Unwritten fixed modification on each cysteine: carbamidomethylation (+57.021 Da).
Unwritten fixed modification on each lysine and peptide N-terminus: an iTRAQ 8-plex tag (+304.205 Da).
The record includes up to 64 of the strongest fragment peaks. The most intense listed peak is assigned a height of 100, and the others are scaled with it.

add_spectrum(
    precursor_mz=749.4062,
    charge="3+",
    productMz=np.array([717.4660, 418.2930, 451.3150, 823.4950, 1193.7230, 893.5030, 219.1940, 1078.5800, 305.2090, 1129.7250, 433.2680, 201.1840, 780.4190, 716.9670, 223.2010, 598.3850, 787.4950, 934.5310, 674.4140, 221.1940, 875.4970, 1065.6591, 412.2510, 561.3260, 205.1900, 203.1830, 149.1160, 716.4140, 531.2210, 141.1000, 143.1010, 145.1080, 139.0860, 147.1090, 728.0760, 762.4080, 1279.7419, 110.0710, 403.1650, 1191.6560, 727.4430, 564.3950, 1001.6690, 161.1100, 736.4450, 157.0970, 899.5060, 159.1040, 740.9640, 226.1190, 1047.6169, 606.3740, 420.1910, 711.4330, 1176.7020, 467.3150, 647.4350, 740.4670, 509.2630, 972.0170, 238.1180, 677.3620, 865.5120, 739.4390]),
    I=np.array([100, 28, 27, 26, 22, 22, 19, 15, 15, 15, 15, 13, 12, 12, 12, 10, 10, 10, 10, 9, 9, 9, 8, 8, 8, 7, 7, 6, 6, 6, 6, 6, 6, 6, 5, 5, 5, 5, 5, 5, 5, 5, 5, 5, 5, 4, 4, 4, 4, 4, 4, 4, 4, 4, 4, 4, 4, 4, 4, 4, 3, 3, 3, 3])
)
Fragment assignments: y1 (451.3150) | y2 (598.3850) | y4 (823.4950) | y4++ (412.2510) | y9++ (677.3620) | b2 (509.2630) | b5 (780.4190) | b6 (893.5030) | y5-NH3 (934.5310) | b5-H2O (762.4080) | b6-H2O (875.4970) | a6 (865.5120) | precursor-CH4SO+++ (728.0760) | int PSAM(ox) (403.1650) | int PSAM(ox)Q (531.2210) | cleaved tag (305.2090)
Possible peptides: {"GM(ox)LASIPSAM(ox)QPQFK": 0.90}
Modified residues: oxidation on M2 and oxidation on M10; Error: -4.1 ppm; Intensity explained: 27%; Backbone bonds with an ion: 6 of 14; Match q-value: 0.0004; Organism: Phaeodactylum tricornutum; Neutral mass: 2245.197 Da

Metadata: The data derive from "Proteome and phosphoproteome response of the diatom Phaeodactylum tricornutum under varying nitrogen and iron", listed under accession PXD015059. The sample was sourced from Phaeodactylum tricornutum. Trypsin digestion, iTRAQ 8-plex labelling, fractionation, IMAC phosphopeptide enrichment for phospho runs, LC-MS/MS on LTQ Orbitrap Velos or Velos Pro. Proteolytic enzyme: trypsin. Measured on LTQ Orbitrap Velos.